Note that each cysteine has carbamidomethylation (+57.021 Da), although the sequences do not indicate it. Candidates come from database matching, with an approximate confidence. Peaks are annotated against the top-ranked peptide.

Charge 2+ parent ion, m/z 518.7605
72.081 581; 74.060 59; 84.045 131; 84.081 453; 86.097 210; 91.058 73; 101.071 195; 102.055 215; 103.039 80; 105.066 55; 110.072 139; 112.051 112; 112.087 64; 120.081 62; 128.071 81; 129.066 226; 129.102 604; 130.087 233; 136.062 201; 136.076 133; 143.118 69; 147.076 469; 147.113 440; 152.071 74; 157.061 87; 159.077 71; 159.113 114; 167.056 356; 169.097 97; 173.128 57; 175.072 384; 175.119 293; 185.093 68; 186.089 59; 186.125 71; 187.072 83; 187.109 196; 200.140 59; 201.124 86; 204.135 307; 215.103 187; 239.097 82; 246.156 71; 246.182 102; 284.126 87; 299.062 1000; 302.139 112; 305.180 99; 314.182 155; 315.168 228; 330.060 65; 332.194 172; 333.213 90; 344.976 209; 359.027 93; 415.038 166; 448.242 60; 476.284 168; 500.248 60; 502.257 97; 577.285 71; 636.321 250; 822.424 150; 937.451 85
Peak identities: 147.11: y1+, 204.14: y2+, 305.18: y3+, 636.32: y6+, 822.42: y8+, 937.45: y9+, 215.10: b2+, 302.14: b3+, 502.26: b5+, 129.10: y1-H2O+, 130.09: y1-NH3+, 186.13: y2-H2O+, 284.13: b3-H2O+, 187.11: a2+, 72.08: imm V, 74.06: imm T, 84.05: imm E-H2O, 84.08: imm K-NH3, 102.06: imm E
Sequence: VDSVTTETGK
ID confidence: 99%
PTMs: none; Theoretical neutral mass: 1035.5084 Da; Precursor mass error: -1.9 ppm; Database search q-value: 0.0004; From protein: Condensin complex subunit 2 (BRN1, P38170); Protein's organism: Saccharomyces cerevisiae; Observed mass: 1035.506 Da; Order taken from the database: T6-E7

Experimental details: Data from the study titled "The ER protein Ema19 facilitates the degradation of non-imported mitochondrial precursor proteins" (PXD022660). Species in the dataset: Chlamydomonas reinhardtii and Saccharomyces cerevisiae. The study asks how the ER membrane protein Ema19 affects the fate of mitochondrial precursor proteins that fail to be imported in yeast. Sample details: material: cell lysate; medium: full medium with 2% glucose; extract: GFP-Trap co-immunoprecipitation, on-bead tryptic digest. The digesting enzyme was trypsin. Tandem mass spectra were obtained on Q Exactive HF. The peak lists were processed by MaxQuant, which moves fragments of known charge to their 1+ m/z.